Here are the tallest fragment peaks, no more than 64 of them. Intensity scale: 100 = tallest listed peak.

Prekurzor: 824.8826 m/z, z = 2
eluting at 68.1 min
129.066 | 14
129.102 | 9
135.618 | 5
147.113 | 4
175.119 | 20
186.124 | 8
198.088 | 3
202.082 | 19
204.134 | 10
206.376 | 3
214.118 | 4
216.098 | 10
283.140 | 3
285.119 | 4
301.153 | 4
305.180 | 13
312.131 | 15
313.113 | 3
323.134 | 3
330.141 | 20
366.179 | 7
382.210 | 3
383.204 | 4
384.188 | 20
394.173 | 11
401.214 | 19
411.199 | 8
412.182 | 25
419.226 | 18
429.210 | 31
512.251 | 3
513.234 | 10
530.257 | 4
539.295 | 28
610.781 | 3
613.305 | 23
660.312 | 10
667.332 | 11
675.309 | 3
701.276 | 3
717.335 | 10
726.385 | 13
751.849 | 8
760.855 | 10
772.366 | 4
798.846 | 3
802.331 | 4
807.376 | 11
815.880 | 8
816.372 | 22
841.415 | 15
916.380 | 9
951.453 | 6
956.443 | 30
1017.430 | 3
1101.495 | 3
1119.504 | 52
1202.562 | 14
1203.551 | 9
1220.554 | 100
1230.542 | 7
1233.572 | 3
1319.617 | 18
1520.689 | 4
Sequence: GASNVTYDDIH[Carbamidomethyl]NTGK
Match probability: 90%
Modifications: carbamidomethylation on H11; Formula: C68H105N21O27; Monoisotopic mass: 1647.7489 Da; Explained intensity: 76%; Backbone bonds with an ion: 13 of 14; Measured neutral mass: 1647.751 Da; Order not shown by the fragments: G1-A2
Identified fragments:
b2 129.066
y1-H2O 129.102
y1 147.113
y2-H2O 186.124
b3-H2O 198.088
internal SN 202.082
y2 204.134
internal NV 214.118
b3 216.098
internal SNV-H2O 283.140
internal SNV 301.153
y3 305.180
b4-H2O 312.131
b4-NH3 313.113
b4 330.141
y4-H2O 401.214
b5-H2O 411.199
b5-NH3 412.182
y4 419.226
b5 429.210
b6-H2O 512.251
b6-NH3 513.234
b6 530.257
y10++ 610.781
y5 613.305
y11++ 660.312
b7-H2O 675.309
y12++ 717.335
y6 726.385
y13-H2O++ 751.849
y13++ 760.855
parent-H2O++ 815.880
parent-NH3++ 816.372
y7 841.415
y8 956.443
y9-H2O 1101.495
y9 1119.504
y10 1220.554
b11 1230.542
y11 1319.617
y13 1520.689

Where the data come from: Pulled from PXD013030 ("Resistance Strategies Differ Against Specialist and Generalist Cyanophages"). Recorded for this sample: organism: Synechococcus; treatment: cyanophage infection. Cleaved with trypsin. Instrument = Q Exactive; fragmentation = HCD.